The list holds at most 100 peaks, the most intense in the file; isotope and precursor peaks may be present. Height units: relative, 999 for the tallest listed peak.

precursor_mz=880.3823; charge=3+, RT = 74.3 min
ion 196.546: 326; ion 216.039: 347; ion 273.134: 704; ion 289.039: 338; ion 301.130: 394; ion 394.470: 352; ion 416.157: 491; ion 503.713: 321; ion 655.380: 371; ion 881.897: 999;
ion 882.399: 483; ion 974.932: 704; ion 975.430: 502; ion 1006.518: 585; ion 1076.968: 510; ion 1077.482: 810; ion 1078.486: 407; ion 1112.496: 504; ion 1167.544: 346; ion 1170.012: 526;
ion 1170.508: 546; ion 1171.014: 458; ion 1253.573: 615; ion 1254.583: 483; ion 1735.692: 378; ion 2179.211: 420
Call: NWDAGFGEPGASNNPC(cam)SETYRGPR
Match probability: 60%
Competing matches: anything else (40%)
Ions assigned: 273.13 -> a2, 301.13 -> b2, 416.16 -> b3, 974.93 -> y18++, 975.43 -> y18++ isotope, 1076.97 -> y20++, 1112.50 -> y21++, 1170.01 -> y22++, 1170.51 -> y22++ isotope, 1171.01 -> y22++ 2nd isotope

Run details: The sample was prepared from Sparus aurata. enzyme=trypsin. Instrument = Q Exactive.